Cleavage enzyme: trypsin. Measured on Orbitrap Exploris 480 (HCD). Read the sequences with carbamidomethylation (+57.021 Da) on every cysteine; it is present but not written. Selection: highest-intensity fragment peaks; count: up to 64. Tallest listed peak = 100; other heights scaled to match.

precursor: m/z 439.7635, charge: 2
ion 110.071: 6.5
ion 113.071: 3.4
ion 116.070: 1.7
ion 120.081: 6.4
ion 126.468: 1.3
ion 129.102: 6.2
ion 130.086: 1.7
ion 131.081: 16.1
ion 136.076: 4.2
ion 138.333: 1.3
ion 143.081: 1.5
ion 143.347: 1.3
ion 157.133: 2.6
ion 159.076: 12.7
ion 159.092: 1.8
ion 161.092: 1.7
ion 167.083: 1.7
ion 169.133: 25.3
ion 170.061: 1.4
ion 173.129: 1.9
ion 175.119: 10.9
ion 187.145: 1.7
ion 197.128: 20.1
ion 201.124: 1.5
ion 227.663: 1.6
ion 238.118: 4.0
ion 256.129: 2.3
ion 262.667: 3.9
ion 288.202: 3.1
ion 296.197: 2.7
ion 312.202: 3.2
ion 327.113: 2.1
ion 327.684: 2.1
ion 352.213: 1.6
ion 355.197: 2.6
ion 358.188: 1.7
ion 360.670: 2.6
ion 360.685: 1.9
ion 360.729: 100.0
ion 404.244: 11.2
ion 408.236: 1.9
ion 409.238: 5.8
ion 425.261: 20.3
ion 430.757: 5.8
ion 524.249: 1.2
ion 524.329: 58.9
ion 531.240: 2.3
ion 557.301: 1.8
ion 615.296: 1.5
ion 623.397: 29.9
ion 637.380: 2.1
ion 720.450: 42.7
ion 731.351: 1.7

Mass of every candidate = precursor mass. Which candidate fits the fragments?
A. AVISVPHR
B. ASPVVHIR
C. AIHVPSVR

Final answer: B, ASPVVHIR.

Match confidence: 0.99
Labelled peaks: 175.119 y(1) | 288.202 y(2) | 425.261 y(3) | 524.329 y(4) | 262.667 y(4)^2 | 623.397 y(5) | 312.202 y(5)^2 | 720.450 y(6) | 360.729 y(6)^2 | 404.244 y(7)^2 | 159.076 b(2) | 256.129 b(3) | 355.197 b(4) | 408.236 y(3)-NH3 | 352.213 y(6)-NH3^2 | 238.118 b(3)-H2O | 131.081 a(2) | 430.757 prec-H2O^2 | 169.133 internal PV-CO | 197.128 internal PV | 296.197 internal PVV | 110.071 imm. H